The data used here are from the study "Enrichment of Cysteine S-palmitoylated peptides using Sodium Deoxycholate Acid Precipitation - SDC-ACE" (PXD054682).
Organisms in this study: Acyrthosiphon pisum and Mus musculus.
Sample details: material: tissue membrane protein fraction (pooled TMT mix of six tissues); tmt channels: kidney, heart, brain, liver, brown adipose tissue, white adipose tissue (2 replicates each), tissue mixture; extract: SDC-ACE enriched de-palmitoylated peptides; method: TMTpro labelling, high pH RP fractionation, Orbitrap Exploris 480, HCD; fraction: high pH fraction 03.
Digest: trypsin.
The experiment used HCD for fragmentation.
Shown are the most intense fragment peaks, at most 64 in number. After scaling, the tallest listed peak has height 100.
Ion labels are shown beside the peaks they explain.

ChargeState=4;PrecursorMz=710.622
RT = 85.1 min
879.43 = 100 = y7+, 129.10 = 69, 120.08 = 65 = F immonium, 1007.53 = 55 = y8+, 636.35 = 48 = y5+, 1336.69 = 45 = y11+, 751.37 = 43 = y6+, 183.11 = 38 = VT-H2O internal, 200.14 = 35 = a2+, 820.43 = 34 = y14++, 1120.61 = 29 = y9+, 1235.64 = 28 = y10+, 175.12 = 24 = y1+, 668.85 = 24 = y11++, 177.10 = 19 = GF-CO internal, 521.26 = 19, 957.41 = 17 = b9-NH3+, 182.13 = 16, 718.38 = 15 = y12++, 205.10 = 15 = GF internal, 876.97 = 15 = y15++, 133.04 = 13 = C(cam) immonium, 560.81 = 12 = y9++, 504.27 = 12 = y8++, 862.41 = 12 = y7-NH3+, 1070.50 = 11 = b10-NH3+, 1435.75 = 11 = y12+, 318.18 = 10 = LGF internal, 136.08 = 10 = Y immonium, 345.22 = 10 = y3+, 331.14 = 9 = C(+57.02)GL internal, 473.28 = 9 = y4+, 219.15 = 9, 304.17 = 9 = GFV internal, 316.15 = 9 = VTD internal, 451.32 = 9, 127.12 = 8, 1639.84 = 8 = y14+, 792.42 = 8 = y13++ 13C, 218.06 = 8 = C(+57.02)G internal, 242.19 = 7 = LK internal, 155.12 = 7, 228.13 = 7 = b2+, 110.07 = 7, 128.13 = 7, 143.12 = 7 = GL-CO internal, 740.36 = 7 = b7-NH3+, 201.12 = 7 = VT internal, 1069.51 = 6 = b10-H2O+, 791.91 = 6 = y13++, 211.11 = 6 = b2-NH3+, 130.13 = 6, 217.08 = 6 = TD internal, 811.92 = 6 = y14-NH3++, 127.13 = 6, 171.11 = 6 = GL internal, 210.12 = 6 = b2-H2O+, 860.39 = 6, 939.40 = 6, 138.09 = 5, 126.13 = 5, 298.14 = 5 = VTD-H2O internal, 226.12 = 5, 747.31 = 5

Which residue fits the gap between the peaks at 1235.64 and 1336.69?
Difference 101.05, in line with threonine (T) (residue mass 101.05).

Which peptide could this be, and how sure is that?
  QVGNKTEC(+57.02)GLLGFVTDLKQDYQAVR: 0.90

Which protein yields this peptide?
Plasma membrane calcium-transporting ATPase 4 (Atp2b4, Q6Q477, Mus musculus), residues 531 to 555.

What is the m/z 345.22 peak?
The ion y3+ gives the peak at m/z 345.22; it corresponds to the last 3 residues (AVR), charge 1+.